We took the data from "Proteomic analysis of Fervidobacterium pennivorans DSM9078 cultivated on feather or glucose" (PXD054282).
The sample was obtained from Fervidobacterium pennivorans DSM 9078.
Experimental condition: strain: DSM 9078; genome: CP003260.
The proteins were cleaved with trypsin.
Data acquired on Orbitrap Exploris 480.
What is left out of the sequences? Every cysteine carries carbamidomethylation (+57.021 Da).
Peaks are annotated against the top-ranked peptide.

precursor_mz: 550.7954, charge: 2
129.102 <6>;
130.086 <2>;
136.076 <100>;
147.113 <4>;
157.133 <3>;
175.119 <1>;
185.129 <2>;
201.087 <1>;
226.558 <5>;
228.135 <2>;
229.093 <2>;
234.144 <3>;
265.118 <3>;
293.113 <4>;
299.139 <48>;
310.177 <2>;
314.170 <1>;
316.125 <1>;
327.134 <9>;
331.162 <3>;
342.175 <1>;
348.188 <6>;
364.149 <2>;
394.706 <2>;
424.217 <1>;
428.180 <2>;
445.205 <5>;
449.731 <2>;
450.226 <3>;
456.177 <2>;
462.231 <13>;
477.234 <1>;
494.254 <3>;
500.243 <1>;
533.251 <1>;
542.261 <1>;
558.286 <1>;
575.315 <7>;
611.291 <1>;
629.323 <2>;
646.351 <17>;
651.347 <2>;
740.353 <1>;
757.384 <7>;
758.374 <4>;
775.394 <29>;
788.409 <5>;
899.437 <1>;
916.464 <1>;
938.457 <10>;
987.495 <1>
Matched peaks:
| m/z | ion |
|---|---|
| 147.113 | y1 |
| 310.177 | y2 |
| 424.217 | y3 |
| 651.347 | y5 |
| 788.409 | y6 |
| 394.706 | y6(2+) |
| 916.464 | y7 |
| 987.495 | y8 |
| 494.254 | y8(2+) |
| 185.129 | b2 |
| 129.102 | y1-H2O |
| 130.086 | y1-NH3 |
| 899.437 | y7-NH3 |
| 450.226 | y7-NH3(2+) |
| 157.133 | a2 |
| 342.175 | internal-NLN |
| 136.076 | imm(Y) |
Call: IAQHNLNYK, 0.95
Mods: none
Calculated monoisotopic mass: 1099.5774 Da
Precursor error: -1.1 ppm
Bond coverage: 7 of 8
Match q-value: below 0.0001
Order not fixed by the main ion series: N5-L6